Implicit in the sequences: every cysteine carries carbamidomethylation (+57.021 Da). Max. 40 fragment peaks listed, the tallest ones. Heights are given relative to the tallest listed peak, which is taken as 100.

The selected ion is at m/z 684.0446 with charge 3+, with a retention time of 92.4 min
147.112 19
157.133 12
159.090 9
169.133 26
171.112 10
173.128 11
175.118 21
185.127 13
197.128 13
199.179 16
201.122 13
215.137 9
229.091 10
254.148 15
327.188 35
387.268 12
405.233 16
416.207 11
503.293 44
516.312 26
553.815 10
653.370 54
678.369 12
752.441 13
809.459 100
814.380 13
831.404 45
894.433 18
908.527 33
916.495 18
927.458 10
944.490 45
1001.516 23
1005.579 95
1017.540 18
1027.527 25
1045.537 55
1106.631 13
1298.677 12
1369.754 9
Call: NNEFRVAITPVGVHELVR
Est. probability: 99%
Alternatives: nothing close
Modifications: none; Elemental formula: C91H148N28O26; Calculated mass: 2049.1120 Da; Precursor mass error: +0.0 ppm; Cleavages seen: 11 of 17; Measured neutral mass: 2049.112 Da; Residues whose order the peaks leave open: E3-A7, L16-V17
Peak identities:
175.118,y1
387.268,y3
516.312,y4
653.370,y5
327.188,y5++
752.441,y6
809.459,y7
405.233,y7++
908.527,y8
1005.579,y9
503.293,y9++
1106.631,y10
553.815,y10++
229.091,b2
831.404,b7
416.207,b7++
944.490,b8
1045.537,b9
1298.677,b12
814.380,b7-NH3
927.458,b8-NH3
1027.527,b9-H2O
916.495,a8
1017.540,a9
678.369,p-NH3+++
157.133,int(AI-CO)
169.133,int(PV-CO)
171.112,int(VA)
185.127,int(AI)
197.128,int(PV)
215.137,int(IT)
254.148,int(PVG)

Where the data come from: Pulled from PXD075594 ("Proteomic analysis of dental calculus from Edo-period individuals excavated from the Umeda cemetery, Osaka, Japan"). Sample details: organism: Homo sapiens; material: dental calculus (archaeological). Protease for the digest: trypsin. Tandem mass spectra were obtained on Q Exactive Plus by means of HCD fragmentation.